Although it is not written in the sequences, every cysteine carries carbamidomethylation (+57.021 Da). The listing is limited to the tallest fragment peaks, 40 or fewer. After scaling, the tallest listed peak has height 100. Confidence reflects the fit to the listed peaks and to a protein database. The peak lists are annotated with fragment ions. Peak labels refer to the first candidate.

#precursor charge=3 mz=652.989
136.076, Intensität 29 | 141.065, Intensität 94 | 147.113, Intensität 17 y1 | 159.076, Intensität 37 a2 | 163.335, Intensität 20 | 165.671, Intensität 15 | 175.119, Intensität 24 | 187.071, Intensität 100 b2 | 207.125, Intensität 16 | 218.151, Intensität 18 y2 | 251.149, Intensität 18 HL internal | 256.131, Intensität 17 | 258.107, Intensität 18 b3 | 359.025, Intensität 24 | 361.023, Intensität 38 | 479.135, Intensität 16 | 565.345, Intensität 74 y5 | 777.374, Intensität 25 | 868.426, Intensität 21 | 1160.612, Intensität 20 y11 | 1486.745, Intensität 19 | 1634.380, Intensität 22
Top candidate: ADATTEAHGQGPQQPHLAK, 0.90
Modified residues: none
Molecular formula: C82H129N27O29
Intensity explained: 44%
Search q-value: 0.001
Residues whose order the peaks leave open: A1-D2, T4-H8, G9-Q14, P15-L17

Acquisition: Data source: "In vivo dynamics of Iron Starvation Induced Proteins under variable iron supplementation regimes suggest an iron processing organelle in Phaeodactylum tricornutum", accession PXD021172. The analysed material came from Phaeodactylum tricornutum. Conditions of this sample: material: cells. Protease used: trypsin. Measurements were performed with Q Exactive Plus as the instrument.